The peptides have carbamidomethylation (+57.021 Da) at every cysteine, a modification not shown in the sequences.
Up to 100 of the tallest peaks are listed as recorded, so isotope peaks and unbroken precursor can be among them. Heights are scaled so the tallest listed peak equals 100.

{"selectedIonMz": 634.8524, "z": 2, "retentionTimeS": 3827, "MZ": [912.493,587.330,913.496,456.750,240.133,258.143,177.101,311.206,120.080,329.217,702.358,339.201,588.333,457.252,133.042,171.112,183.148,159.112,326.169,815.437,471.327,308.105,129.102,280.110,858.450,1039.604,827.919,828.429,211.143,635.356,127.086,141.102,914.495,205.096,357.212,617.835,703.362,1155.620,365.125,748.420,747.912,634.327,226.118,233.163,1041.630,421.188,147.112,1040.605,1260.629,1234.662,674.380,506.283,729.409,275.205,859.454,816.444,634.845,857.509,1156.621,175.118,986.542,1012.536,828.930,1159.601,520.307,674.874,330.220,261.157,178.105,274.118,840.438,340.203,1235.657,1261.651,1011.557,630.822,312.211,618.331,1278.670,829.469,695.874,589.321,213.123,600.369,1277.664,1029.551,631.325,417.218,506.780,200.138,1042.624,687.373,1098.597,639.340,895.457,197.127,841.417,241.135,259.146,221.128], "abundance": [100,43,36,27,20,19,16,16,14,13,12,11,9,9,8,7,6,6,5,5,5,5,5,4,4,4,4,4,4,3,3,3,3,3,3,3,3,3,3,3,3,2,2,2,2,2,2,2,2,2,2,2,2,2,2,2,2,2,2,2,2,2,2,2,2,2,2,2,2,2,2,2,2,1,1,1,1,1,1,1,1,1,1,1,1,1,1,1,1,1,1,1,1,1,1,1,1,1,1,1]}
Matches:
  LGSVPLDPALMR (very strong, 99%)
PTMs: none; Chemical formula: C56H97N15O16S; Error: -4.4 ppm; Backbone bonds with an ion: 8 of 11; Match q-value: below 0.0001; Neutral mass: 1267.690 Da; Order taken from the database: P8-M11
Annotation: y8 at 912.49; y5 at 587.33; y8 isotope at 913.50; y8²⁺ at 456.75; b3-H2O at 240.13; b3 at 258.14; a4 at 329.22; y6 at 702.36; b4-H2O at 339.20; y5 isotope at 588.33; y8²⁺ isotope at 457.25; b2 at 171.11; internal-PL-CO at 183.15; internal-PLD at 326.17; y7 at 815.44; internal-PL at 211.14; y8 2nd isotope at 914.50; b4 at 357.21; y6 isotope at 703.36; y11 at 1155.62; y9²⁺ at 506.28; y7 isotope at 816.44; y11 isotope at 1156.62; y1 at 175.12; a4 isotope at 330.22; b4-H2O isotope at 340.20; y9 at 1011.56; y9²⁺ isotope at 506.78; y10 at 1098.60; internal-VP at 197.13; b3-H2O isotope at 241.14; b3 isotope at 259.15

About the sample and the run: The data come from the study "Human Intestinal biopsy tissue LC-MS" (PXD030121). Sample from Homo sapiens. Sample details: material: colon biopsy tissue; clinical group: severe ulcerative colitis; treatment: none (no infliximab history). Enzyme used for proteolysis: trypsin. Precursors were fragmented using HCD; instrument: Orbitrap Exploris 480.